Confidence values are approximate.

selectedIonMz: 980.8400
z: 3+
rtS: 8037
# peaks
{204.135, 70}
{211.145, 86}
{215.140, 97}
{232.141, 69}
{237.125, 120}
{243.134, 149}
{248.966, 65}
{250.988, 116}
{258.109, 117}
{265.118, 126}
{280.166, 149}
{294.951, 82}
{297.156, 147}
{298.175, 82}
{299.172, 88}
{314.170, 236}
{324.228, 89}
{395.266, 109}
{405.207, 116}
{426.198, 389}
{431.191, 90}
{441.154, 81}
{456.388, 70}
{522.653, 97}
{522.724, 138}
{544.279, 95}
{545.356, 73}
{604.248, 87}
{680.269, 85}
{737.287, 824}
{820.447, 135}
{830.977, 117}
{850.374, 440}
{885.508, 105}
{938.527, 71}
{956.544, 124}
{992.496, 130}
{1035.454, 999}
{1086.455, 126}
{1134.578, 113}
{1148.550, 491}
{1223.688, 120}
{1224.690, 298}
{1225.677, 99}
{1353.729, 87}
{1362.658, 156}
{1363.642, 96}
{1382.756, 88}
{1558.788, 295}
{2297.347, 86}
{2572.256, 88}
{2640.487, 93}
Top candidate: IEAFTPLLAPAQEPVTLLGQIGC[Carbamidomethyl]DSNGK as its M+1 isotope
Estimated probability: 85%
Modifications: carbamidomethylation on C23
Chemical formula: C130H211N33O42S
Intensity explained: 68%
Protein: DNA polymerase alpha subunit B (POLA2, Q14181)
Taxon: Homo sapiens
Order not shown by the fragments: I1-E2, F4-L8, P10-E13, P14-V15, T16-L17, G19-Q20, C23-D24, S25-N26, G27-K28
Interpreted peaks:
* 204.135 = y2
* 211.145 = internal PL
* 215.140 = a2
* 243.134 = b2
* 258.109 = internal QE
* 280.166 = internal PVT-H2O
* 297.156 = internal PAQ
* 298.175 = internal PVT
* 299.172 = internal LGQ
* 314.170 = b3
* 324.228 = internal PLL
* 395.266 = internal PLLA
* 405.207 = y4
* 426.198 = internal PAQE
* 544.279 = b5-H2O
* 680.269 = y6
* 737.287 = y7
* 850.374 = y8
* 885.508 = b8
* 938.527 = b9-H2O
* 956.544 = b9
* 992.496 = y19^2
* 1035.454 = y10
* 1148.550 = y11
* 1362.658 = y13
* 1558.788 = y15

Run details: The sample was obtained from Homo sapiens. Conditions of this sample: material: cord blood-derived erythroid cells; fraction: SCX fraction 2; method: Q Exactive, label-free. Cleaved with trypsin. Dissociation method: HCD.